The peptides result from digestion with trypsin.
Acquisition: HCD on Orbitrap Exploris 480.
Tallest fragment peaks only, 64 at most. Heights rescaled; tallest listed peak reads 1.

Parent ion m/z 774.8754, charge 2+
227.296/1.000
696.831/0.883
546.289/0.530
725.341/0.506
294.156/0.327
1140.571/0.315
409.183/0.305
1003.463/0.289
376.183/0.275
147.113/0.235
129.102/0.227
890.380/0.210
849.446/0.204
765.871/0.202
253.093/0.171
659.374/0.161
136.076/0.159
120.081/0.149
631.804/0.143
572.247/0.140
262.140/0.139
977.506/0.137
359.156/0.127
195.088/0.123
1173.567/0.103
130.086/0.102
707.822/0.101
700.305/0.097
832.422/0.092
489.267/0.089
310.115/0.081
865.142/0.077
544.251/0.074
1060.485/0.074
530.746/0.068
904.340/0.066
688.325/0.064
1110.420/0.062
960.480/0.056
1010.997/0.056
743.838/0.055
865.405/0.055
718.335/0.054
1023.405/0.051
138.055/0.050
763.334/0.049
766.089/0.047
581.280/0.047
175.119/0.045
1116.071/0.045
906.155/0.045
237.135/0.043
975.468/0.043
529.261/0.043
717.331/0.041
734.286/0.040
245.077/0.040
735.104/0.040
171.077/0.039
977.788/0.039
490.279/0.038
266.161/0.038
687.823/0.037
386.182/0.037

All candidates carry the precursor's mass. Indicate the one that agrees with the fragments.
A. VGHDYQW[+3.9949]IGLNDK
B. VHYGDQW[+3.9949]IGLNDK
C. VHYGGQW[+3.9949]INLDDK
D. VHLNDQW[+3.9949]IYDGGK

Answer: A

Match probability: 0.90
Ions assigned: 129.102 -> a2, 130.086 -> y1-NH3, 136.076 -> immonium Y, 147.113 -> y1, 195.088 -> internal-GH, 253.093 -> internal-HD, 262.140 -> y2, 266.161 -> a3, 294.156 -> b3, 310.115 -> internal-GHD, 359.156 -> y3-NH3, 376.183 -> y3, 409.183 -> b4, 489.267 -> y4, 529.261 -> y5-NH3, 530.746 -> b9^2, 544.251 -> a5, 546.289 -> y5, 572.247 -> b5, 659.374 -> y6, 687.823 -> y11-H2O^2, 696.831 -> y11^2, 700.305 -> b6, 725.341 -> y12^2, 765.871 -> parent-H2O^2, 832.422 -> y7-NH3, 849.446 -> y7, 890.380 -> b7, 960.480 -> y8-NH3, 975.468 -> a8, 977.506 -> y8, 1003.463 -> b8, 1060.485 -> b9, 1140.571 -> y9, 1173.567 -> b10